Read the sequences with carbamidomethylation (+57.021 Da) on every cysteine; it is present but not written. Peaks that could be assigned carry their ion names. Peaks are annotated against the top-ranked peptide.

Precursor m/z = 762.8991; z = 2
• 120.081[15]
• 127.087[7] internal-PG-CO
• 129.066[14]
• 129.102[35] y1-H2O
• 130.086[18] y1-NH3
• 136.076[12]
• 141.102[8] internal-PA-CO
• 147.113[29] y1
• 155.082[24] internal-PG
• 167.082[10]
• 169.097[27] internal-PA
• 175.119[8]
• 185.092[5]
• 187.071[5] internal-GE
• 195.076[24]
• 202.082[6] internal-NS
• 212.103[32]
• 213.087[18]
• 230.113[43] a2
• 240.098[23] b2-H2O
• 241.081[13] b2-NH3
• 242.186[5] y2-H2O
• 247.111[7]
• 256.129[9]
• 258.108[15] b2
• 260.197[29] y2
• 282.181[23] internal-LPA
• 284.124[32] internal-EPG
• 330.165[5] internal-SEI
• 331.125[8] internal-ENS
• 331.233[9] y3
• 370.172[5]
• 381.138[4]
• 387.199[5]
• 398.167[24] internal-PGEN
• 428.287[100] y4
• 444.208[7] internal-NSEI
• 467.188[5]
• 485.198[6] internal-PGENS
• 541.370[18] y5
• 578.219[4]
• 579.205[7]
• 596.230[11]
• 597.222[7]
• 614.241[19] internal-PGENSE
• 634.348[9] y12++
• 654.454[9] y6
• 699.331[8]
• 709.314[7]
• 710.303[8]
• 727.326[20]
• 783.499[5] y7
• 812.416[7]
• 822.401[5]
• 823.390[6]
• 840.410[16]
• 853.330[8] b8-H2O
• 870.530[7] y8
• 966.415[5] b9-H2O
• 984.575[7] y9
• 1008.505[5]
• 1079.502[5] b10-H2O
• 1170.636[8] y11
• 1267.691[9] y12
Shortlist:
1) QEPGENSEILPALK | almost certain, 99%
Mods: none | Elemental formula: C66H109N17O24 | Error: +0.3 ppm | Cleavages seen: 11 of 13 | Residues whose order the peaks leave open: Q1-E2, G4-E5

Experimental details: Proteins were subjected to digestion with trypsin. Tandem mass spectra were obtained on Q Exactive.